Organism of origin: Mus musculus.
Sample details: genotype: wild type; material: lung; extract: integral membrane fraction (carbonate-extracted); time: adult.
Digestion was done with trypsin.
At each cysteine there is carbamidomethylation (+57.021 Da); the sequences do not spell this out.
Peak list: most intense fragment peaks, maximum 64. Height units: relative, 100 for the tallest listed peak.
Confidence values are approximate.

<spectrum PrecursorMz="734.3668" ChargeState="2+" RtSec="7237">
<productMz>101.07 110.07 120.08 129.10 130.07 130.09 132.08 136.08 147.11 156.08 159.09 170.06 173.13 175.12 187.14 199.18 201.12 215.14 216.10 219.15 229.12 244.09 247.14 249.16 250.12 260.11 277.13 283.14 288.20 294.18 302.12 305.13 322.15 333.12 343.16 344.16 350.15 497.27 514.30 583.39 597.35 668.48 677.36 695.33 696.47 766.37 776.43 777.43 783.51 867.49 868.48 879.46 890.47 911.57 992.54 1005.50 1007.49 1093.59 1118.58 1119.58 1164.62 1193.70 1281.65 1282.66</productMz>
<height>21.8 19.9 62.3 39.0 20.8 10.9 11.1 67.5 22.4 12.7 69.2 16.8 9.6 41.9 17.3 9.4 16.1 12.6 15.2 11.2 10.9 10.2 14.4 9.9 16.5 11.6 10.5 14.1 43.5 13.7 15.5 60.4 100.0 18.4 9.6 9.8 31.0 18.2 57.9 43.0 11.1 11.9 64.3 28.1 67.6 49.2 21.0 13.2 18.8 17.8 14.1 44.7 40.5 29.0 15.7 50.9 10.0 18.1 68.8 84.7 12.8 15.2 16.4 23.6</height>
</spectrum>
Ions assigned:
136.08 Imm-Y
159.09 Imm-W
175.12 y1
288.20 y2
322.15 a2
343.16 int LDN
350.15 b2
497.27 y4-NH3
514.30 y4
677.36 y5
776.43 y6
890.47 y7
1005.50 y8
1118.58 y9
1119.58 y9 isotope
1281.65 y10
Peptide call: WYLDNVYPELR, high, 99%
Molecular formula: C70H98N16O19
Monoisotopic mass: 1466.7194 Da
Matched intensity: 44%
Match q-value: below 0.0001
Observed mass: 1466.719 Da
Order not fixed by the main ion series: P8-E9
Probable co-eluting peptide: RLVTLISQQATLLASNEAFK (3+), giving y1 147.11, y2 294.18, b5 583.39, y6 695.33, b6 696.47, y7 766.37, b7 783.51, y8 879.46, b8 911.57, y9 992.54, y10 1093.59, y11 1164.62